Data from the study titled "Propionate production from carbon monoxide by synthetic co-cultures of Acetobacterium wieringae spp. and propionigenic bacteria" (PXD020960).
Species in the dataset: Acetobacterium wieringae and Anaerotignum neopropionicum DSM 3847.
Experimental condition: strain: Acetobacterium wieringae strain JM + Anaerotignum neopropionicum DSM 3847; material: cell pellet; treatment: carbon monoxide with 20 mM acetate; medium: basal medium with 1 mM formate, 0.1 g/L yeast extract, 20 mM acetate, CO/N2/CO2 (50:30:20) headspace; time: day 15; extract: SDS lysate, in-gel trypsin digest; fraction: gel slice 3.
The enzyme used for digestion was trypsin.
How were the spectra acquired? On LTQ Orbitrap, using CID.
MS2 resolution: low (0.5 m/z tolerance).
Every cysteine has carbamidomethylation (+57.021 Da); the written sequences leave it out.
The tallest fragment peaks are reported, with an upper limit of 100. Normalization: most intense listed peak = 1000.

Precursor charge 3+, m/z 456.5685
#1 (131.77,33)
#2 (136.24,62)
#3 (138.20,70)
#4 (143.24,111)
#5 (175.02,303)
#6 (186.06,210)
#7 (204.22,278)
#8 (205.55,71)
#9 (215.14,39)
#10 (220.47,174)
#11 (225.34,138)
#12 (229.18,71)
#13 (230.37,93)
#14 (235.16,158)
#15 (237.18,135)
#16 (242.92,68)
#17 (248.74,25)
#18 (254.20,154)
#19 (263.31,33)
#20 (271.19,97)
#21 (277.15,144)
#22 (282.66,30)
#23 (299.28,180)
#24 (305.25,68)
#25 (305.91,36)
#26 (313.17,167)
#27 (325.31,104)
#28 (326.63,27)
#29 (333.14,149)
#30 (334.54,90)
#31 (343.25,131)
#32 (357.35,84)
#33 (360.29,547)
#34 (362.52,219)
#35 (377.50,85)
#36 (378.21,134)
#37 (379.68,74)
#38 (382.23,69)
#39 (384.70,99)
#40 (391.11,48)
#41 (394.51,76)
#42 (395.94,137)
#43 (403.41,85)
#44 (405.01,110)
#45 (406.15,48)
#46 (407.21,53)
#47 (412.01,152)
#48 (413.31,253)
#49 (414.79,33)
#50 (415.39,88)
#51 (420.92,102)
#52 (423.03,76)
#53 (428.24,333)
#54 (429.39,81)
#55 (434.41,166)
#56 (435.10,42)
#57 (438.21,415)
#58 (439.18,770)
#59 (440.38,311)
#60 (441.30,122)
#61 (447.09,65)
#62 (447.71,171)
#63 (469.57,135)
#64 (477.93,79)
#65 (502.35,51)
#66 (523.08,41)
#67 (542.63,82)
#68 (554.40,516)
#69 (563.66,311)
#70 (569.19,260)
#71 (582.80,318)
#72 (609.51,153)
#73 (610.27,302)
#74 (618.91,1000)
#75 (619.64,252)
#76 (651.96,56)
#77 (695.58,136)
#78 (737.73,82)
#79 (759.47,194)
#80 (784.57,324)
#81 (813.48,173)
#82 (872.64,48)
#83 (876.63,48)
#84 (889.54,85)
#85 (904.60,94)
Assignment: MEKLEQLYEGK
Est. probability: 99%
Molecular formula: C60H98N14O20S
Monoisotopic mass: 1366.6803 Da
Precursor error: +2.5 ppm
Cleavages seen: 7 of 10
Source protein: Phosphoribosylaminoimidazole-succinocarboxamide synthase (purC, A0ABY6HI99)
Location: 1-11
Neutral mass: 1366.684 Da
Interpreted peaks:
204.22	y2
333.14	y3
248.74	y4++
609.51	y5
305.25	y5++
554.40	y9++
618.91	y10++
502.35	b4
759.47	b6
872.64	b7
582.80	b9++
136.24	Y immonium